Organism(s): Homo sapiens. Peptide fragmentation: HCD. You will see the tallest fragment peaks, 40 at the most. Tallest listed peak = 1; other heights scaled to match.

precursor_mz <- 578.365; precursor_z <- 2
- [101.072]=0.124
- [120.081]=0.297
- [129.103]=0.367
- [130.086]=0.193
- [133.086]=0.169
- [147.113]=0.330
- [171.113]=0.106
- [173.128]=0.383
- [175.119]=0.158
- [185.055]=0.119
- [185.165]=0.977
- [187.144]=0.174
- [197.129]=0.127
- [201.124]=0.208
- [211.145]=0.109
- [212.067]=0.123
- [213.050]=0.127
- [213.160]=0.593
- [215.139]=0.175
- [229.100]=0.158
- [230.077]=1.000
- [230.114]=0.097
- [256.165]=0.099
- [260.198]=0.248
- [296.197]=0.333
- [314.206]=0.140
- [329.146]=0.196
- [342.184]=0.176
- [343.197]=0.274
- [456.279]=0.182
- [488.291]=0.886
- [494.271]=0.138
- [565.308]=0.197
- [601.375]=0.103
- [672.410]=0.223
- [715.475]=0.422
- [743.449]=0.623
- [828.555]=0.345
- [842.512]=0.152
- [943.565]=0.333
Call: VLTVAALPMLK 99%
PTMs: none | Molecular formula: C54H98N12O13S | Bond coverage: 8 of 10 | Source protein: 11-beta-hydroxysteroid dehydrogenase 1 (HSD11B1, P28845) | Protein positions: 149-159 | Neutral mass: 1154.715 Da | Order not shown by the fragments: V1-L2, P8-M9
Identified fragments: 129.103: y1-H2O, 130.086: y1-NH3, 147.113: y1, 171.113: int VA, 173.128: int TV-CO, 185.165: a2, 187.144: int LT-CO, 197.129: int LT-H2O, 201.124: int TV, 211.145: int LP, 213.160: b2, 215.139: int LT, 229.100: int PM, 256.165: int AAL, 260.198: y2, 296.197: b3-H2O, 314.206: b3, 342.184: int LPM, 343.197: int TVAA, 488.291: y4, 601.375: y5, 672.410: y6, 743.449: y7, 842.512: y8, 943.565: y9